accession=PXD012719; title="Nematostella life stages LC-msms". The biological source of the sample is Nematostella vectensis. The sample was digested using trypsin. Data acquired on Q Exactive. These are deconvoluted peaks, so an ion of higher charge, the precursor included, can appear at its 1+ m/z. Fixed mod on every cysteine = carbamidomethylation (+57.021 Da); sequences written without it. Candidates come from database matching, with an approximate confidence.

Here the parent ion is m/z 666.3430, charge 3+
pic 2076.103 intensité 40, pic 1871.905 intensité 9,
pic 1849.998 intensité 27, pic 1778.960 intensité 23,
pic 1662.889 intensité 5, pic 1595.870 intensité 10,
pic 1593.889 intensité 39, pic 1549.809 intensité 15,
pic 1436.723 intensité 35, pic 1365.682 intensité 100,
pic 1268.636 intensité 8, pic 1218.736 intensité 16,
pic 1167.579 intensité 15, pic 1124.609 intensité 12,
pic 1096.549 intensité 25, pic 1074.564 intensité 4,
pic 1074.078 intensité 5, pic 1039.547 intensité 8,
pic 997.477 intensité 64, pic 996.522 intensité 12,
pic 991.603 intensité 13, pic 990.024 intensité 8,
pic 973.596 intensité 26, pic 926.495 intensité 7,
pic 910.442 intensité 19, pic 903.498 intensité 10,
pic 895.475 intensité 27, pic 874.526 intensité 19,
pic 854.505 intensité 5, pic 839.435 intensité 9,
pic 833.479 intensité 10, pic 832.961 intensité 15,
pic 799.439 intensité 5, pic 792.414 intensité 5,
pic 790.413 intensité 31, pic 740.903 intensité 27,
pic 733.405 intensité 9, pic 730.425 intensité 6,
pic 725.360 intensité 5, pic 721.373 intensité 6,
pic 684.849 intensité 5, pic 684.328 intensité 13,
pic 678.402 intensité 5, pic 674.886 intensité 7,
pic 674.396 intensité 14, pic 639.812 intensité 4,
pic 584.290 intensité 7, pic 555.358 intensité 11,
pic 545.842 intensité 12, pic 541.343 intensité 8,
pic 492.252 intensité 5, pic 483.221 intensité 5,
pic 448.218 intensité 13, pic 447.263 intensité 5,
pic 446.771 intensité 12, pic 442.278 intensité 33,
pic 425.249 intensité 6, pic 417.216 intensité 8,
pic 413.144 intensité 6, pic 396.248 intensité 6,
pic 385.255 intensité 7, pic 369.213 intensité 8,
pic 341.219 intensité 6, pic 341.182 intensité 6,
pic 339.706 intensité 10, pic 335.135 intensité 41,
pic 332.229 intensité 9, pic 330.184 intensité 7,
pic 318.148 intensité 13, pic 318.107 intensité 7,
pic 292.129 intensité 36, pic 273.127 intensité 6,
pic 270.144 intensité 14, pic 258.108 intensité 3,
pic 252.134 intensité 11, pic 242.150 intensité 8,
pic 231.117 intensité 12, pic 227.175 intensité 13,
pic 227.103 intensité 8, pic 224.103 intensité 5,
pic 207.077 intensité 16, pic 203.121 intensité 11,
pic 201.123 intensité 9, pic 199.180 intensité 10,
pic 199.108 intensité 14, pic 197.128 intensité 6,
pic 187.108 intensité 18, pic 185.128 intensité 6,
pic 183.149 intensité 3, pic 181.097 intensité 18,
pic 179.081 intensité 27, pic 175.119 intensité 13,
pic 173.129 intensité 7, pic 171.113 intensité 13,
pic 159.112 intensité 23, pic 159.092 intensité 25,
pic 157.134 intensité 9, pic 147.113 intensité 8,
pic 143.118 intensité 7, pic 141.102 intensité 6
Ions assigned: 147.113 [y1] | 332.229 [y3] | 447.263 [y4] | 725.360 [y6] | 910.442 [y8] | 997.477 [y9] | 1096.549 [y10] | 1167.579 [y11] | 584.290 [y11^2] | 1268.636 [y12] | 1365.682 [y13] | 1436.723 [y14] | 1549.809 [y15] | 1662.889 [y16] | 207.077 [b1] | 335.135 [b2] | 448.218 [b3] | 318.107 [b2-NH3] | 179.081 [a1] | 252.134 [int. APT-H2O] | 270.144 [int. APT] | 341.182 [int. APTA] | 369.213 [int. PTAV]
Proposed peptides:
1) [Carbamyl]-YQILAPTAVSGQFMDGKK	85%
Theoretical neutral mass: 1996.0088 Da | Error: -0.8 ppm | Intensity explained: 33% | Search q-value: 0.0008 | From protein: Myosin motor domain-containing protein (NEMVEDRAFT_v1g60683, A7RUF8) | Location: 5-22 | Neutral mass: 1996.007 Da | Order not shown by the fragments: G11-Q12, F13-M14, G16-K17